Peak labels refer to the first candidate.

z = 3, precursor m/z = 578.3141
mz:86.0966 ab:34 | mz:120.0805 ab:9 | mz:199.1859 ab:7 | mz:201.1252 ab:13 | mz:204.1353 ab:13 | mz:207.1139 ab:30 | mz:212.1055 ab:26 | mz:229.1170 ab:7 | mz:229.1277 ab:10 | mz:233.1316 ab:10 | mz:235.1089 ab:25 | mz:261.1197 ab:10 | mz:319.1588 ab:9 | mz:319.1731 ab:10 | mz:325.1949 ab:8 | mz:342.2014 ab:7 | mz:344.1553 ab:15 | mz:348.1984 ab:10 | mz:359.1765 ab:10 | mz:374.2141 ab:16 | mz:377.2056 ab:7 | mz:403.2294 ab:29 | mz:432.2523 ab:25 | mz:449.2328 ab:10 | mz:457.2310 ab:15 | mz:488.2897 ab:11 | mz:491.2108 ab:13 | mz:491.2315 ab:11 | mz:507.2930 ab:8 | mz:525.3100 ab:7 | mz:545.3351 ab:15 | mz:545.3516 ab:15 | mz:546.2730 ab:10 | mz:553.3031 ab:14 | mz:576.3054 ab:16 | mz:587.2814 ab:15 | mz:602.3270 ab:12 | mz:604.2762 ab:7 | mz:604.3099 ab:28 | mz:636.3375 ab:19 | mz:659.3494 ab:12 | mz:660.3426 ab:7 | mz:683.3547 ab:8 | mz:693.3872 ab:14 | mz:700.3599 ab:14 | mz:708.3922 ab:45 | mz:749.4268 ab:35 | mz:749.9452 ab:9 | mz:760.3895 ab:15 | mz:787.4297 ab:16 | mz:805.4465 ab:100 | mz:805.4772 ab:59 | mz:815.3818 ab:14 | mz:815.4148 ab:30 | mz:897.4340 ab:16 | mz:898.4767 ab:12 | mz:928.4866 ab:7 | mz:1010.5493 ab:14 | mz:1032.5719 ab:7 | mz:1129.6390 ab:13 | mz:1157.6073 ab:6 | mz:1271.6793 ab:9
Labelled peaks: y(7) at 805.4465, y(6) at 708.3922, imm(L/I) at 86.0966, y(7)²⁺ at 403.2294, y(4) at 432.2523, y(7)-H2O at 787.4297, b(4) at 457.2310, y(5) at 545.3351, b(7) at 815.3818, y(2) at 204.1353, y(10) at 1129.6390, a(2) at 201.1252, imm(F) at 120.0805, y(3) at 319.1588, y(9) at 1032.5719, b(2) at 229.1170, b(3) at 342.2014, b(8) at 928.4866
Interpretation: LDLDFPNLPYLLDGK
Certainty: high, 99%
Alternatives: -
Modifications: none; Molecular formula: C82H125N17O24; Protein: Glutathione S-transferase Mu 3 (GSTM3, P21266); Location: 57-71

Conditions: Source species: Homo sapiens. The sample was digested using trypsin. The spectra were recorded on TripleTOF 5600.